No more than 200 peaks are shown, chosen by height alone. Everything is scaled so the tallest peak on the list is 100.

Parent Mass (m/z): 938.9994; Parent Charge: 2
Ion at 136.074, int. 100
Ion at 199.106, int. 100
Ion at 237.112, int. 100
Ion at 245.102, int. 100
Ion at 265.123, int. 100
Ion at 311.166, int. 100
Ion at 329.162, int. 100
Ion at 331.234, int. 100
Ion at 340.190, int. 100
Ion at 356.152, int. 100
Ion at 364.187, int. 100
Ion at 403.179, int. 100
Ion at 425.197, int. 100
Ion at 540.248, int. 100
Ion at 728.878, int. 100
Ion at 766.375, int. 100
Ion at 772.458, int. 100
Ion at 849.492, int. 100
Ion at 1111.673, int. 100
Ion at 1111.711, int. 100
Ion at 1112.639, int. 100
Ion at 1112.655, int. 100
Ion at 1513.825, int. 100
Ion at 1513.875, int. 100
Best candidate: TYVGPM[+15.9949]TPELAEQILAK
Certainty: fairly high
Chemical formula: C84H137N19O27S | Monoisotopic mass: 1875.9652 Da | Backbone bonds with an ion: 3 of 16 | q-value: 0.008
Assignments:
ion	m/z
Y immonium	136.074
y3	331.234
b3	364.187
y7	772.458

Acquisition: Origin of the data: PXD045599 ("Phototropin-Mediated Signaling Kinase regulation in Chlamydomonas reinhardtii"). Species: Chlamydomonas reinhardtii. The peptides result from digestion with trypsin. The instrument was TripleTOF 5600.